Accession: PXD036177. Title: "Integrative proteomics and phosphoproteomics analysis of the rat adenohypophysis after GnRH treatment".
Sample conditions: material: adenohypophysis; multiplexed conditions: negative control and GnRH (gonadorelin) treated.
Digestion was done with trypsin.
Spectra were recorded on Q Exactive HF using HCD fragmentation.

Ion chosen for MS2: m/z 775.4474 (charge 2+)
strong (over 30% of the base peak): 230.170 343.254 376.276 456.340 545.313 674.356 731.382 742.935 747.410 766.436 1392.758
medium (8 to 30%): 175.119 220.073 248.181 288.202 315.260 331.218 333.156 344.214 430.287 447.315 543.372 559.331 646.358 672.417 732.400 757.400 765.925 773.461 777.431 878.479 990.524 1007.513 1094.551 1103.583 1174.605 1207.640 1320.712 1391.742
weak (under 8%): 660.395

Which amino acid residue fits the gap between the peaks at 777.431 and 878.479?
With a residue mass of 101.048, threonine (T) matches the gap of 101.048.

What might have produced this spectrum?
[TMT6plex]-LLSETSNEAK[TMT6plex]
Estimated confidence: very strong, 99%

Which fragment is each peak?
tag ion	230.170
b1	343.254
y1	376.276
parent-H2O++	766.436
b2	456.340
y2	447.315
y8	1094.551
b8	1103.583
y9	1207.640
y6	878.479
b4	672.417
a1	315.260
y3-NH3	559.331
y5	777.431
b3	543.372
y2-NH3	430.287
y7	1007.513
b9	1174.605
b5	773.461

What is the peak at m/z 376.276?
m/z: 376.276 | Ion: y1 | Description: the last residue (K), charge 1+